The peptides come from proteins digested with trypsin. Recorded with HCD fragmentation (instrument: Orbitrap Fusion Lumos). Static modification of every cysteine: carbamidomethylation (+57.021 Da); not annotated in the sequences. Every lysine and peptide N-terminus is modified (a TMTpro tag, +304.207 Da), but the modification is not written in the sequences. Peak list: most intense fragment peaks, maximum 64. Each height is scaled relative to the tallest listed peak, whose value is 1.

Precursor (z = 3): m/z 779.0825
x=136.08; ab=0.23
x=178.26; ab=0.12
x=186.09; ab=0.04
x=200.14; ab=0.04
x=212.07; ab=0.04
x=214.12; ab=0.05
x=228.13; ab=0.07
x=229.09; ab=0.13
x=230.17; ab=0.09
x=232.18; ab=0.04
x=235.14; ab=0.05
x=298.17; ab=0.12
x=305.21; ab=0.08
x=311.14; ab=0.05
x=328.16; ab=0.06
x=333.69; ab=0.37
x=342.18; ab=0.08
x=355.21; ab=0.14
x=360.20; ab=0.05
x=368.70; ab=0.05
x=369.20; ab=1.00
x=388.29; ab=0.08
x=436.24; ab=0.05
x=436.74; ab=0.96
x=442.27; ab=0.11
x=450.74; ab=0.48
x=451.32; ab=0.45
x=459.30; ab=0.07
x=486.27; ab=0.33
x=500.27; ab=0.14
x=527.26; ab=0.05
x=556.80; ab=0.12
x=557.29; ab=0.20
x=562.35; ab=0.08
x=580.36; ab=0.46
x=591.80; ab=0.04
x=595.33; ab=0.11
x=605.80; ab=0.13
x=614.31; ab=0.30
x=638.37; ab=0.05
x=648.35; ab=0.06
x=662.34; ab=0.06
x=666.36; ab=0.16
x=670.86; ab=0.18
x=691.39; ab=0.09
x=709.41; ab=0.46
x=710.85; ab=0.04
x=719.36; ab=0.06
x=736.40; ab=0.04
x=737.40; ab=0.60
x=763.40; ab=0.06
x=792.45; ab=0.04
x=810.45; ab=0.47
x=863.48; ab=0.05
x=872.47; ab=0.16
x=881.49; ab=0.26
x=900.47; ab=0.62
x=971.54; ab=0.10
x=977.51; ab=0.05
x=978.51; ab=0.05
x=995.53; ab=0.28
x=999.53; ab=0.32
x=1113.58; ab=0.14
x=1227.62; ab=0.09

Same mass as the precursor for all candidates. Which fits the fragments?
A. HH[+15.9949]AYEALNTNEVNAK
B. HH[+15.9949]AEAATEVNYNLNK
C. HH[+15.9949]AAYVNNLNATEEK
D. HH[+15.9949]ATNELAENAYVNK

The peptide is HH[+15.9949]AAYVNNLNATEEK (C). Compare the matched b and y ions: 6 for A, 6 for B, 24 for C and 8 for D.

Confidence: very likely, 85%
Marked peaks:
imm Y	136.08
int. NA	186.09
int. NL-CO	200.14
int. VN	214.12
int. NL	228.13
int. NN	229.09
b2 2+	298.17
tag ion	305.21
int. VNN	328.16
b3 2+	333.69
int. NNL	342.18
y3 2+	355.21
b4-H2O 2+	360.20
b4 2+	369.20
b1	442.27
b5 2+	450.74
y1	451.32
b6 2+	500.27
b7 2+	557.29
y2-H2O	562.35
y2	580.36
b2	595.33
b8-NH3 2+	605.80
b8 2+	614.31
a3	638.37
b9-NH3 2+	662.34
b3	666.36
b9 2+	670.86
y3-H2O	691.39
y3	709.41
b10-NH3 2+	719.36
b4	737.40
b11 2+	763.40
y4-H2O	792.45
y4	810.45
y5-H2O	863.48
a5	872.47
y5	881.49
b5	900.47
a6	971.54
y6-H2O	977.51
y6-NH3	978.51
y6	995.53
b6	999.53
b7	1113.58
b8	1227.62